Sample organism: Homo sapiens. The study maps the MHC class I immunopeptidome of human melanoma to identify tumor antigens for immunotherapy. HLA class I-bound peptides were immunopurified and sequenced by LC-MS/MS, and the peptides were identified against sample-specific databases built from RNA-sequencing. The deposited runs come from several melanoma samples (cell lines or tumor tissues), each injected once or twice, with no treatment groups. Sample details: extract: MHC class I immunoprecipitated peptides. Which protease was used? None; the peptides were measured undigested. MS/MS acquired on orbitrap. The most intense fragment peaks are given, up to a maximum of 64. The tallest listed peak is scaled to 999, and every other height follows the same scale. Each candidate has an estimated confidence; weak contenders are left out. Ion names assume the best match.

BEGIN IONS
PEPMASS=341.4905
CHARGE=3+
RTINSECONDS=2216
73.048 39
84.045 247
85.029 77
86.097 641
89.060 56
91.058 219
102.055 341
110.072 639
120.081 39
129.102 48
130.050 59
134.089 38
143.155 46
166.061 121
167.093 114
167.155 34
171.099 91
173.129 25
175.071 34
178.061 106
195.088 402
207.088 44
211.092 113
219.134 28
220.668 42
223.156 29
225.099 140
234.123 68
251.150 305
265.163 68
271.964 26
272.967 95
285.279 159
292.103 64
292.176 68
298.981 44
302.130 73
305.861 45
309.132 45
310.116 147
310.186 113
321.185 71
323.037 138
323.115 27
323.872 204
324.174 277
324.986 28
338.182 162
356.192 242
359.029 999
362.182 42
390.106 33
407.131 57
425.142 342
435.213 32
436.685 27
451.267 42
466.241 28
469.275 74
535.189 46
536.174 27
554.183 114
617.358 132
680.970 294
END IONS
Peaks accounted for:
219.134 → y2 +SI
356.192 → y3 +H
469.275 → y4 +I
195.088 → b2 +GH
310.116 → b3 +D
425.142 → b4 +D
554.183 → b5 +E
338.182 → y3-H2O
451.267 → y4-H2O
292.103 → b3-H2O
407.131 → b4-H2O
536.174 → b5-H2O
167.093 → a2
84.045 → Imm-E-H2O
86.097 → Imm-L/I
102.055 → Imm-E
110.072 → Imm-H
Candidates:
1) GHDDEIHSI, 99%
Precursor mass error: +3.1 ppm
Matched intensity: 43%
From protein: Gem-associated protein 5 (GEMIN5, Q8TEQ6)
Residues: 193-201
Taxon: Homo sapiens
Observed mass: 1021.450 Da